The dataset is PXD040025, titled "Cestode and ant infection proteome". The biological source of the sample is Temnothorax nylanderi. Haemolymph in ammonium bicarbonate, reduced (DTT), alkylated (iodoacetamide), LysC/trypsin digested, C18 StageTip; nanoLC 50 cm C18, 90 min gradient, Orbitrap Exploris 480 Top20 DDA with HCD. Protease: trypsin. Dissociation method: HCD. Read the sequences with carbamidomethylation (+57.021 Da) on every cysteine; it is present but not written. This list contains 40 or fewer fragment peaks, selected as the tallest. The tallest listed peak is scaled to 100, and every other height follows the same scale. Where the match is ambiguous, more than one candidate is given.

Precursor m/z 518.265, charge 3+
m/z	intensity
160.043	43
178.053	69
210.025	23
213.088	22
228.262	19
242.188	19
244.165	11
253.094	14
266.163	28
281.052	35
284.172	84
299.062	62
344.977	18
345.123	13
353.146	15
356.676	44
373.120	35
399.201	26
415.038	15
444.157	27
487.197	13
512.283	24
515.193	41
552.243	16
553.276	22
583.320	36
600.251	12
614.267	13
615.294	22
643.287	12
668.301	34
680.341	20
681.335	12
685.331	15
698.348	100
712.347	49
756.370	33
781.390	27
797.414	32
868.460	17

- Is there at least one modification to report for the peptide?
  Yes. To report: deamidation on N9.

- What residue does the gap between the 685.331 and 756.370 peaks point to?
  The gap amounts to 71.039; the matching residue is alanine (A) at residue mass 71.037.

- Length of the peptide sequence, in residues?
  14 residues long.

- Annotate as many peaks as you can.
  y2 284.172
y3 399.201
y4 512.283
y5 583.320
y6 698.348
y7 797.414
y8 868.460
b2 242.188
b6 685.331
b7 756.370
y2-H2O 266.163
y6-H2O 680.341
b6-NH3 668.301
internal-PDC 373.120
internal-PDCA 444.157
internal-PDCAA 515.193

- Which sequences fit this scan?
  LKPDCAAVN[Deamidated]AIDHK 0.99

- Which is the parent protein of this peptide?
  Apolipophorins (LOC112453878, A0A6J1PMU0, Temnothorax curvispinosus), residues 2968 to 2981; number of other genes with the same peptide: 1.

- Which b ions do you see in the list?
  b2, b6 and b7.